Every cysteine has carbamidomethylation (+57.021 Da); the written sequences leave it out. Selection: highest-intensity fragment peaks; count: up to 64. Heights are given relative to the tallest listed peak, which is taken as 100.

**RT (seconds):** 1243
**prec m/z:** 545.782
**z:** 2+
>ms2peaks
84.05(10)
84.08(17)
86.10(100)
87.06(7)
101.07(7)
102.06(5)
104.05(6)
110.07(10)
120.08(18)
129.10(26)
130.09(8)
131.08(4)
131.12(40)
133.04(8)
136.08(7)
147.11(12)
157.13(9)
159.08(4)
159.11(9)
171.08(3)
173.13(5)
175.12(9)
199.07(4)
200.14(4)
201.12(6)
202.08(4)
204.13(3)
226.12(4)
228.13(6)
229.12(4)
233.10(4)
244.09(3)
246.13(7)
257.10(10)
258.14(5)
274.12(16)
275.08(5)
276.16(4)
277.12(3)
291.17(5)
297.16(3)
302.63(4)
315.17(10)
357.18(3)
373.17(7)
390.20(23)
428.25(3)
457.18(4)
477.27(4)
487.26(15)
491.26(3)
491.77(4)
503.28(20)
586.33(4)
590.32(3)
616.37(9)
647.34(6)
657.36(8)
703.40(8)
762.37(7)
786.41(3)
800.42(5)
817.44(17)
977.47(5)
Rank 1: LCNSIINEK
Confidence: 0.99
Modifications: only the fixed ones | Matched intensity: 62% | Cleavages seen: 8 of 8 | Protein match: threonine--tRNA ligase (EmuJ_000375800, A0A068Y0I8) | Protein positions: 194-202
Annotation: 84.05 is immonium E-18 | 84.08 is immonium K-17 | 86.10 is immonium L/I | 87.06 is immonium N | 102.06 is immonium E | 129.10 is y1-18 | 130.09 is y1-17 | 133.04 is immonium C(cam) | 147.11 is y1 | 173.13 is internal-SI-28 | 200.14 is internal-IN-28 | 201.12 is internal-SI | 202.08 is internal-NS | 228.13 is internal-IN | 244.09 is internal-NE | 246.13 is a2 | 258.14 is y2-18 | 274.12 is b2 | 275.08 is internal-CN | 276.16 is y2 | 297.16 is internal-NSI-18 | 315.17 is internal-NSI | 357.18 is internal-INE | 373.17 is y3-17 | 390.20 is y3 | 428.25 is internal-NSII | 457.18 is b4-18 | 503.28 is y4 | 616.37 is y5 | 703.40 is y6 | 800.42 is y7-17 | 817.44 is y7 | 977.47 is y8
Further peaks fit a co-eluting peptide: ASFEAVPSQR [z=2] - 159.08 is b2 | 175.12 is y1 | 487.26 is y4 | 586.33 is y5 | 657.36 is y6 | 786.41 is y7

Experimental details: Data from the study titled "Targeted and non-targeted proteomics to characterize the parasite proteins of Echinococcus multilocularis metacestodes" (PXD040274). Taxonomy: Echinococcus multilocularis. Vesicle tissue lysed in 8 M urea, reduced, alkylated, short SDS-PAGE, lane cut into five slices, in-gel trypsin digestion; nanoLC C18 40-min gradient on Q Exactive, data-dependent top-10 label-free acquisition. Conditions of this sample: material: metacestode vesicle tissue; method: nanoLC C18, Q Exactive, data-dependent label-free. Digested with trypsin. Which fragmentation method? HCD.